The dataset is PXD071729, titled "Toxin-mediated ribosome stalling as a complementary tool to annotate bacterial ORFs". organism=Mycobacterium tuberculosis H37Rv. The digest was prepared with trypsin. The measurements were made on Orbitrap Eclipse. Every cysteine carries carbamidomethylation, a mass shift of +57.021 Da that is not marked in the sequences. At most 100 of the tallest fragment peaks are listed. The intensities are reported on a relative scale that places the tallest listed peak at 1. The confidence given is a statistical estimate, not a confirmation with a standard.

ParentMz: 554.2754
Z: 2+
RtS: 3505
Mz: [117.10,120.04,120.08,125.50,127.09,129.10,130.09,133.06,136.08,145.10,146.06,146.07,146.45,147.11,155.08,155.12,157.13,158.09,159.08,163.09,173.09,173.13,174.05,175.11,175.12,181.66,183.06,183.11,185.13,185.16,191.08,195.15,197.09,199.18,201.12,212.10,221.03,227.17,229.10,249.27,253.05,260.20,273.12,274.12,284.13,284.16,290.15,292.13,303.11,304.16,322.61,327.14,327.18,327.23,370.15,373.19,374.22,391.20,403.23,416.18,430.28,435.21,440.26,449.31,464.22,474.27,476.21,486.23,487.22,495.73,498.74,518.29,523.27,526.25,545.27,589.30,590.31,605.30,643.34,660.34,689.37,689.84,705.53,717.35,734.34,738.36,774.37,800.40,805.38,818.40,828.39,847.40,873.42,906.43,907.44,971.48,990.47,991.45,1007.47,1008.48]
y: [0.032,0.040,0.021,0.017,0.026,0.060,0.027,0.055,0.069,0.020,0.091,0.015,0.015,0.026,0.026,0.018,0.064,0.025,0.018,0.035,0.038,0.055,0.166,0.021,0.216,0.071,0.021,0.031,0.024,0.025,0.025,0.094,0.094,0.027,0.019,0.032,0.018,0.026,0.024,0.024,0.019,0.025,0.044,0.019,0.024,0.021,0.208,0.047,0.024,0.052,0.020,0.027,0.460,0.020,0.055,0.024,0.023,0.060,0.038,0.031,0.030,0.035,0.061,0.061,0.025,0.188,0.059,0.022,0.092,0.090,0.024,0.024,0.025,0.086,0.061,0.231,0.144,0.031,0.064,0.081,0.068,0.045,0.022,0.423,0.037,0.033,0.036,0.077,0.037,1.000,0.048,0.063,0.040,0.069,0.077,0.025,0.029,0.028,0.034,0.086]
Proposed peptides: {"VW[Trp->Kynurenin]TGADALDR": "90%"}
Molecular formula: C47H74N14O17 | Calculated monoisotopic mass: 1106.5356 Da | Precursor error: +0.6 ppm | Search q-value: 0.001 | Protein: Possible protease IV SppA (Endopeptidase IV) (Signal peptide peptidase) (sppA, P95072) | Stretches of unproven order: none
Fragment matches:
internal AL-CO: 157.13
y(1)-NH3: 158.09
internal TG: 159.08
y(1): 175.12
internal AL: 185.13
y(2)-NH3: 273.12
internal W[Trp->Kynurenin]T-H2O: 274.12
b(2): 290.15
internal W[Trp->Kynurenin]T: 292.13
b(3)-H2O: 373.19
b(3): 391.20
y(3): 403.23
y(4): 474.27
y(9)-H2O 2+: 495.73
precursor-H2O 2+: 545.27
y(5): 589.30
y(6): 660.34
y(7): 717.35
b(8)-H2O: 800.40
b(8): 818.40
y(9)-H2O: 990.47
y(9)-NH3: 991.45
y(9): 1008.48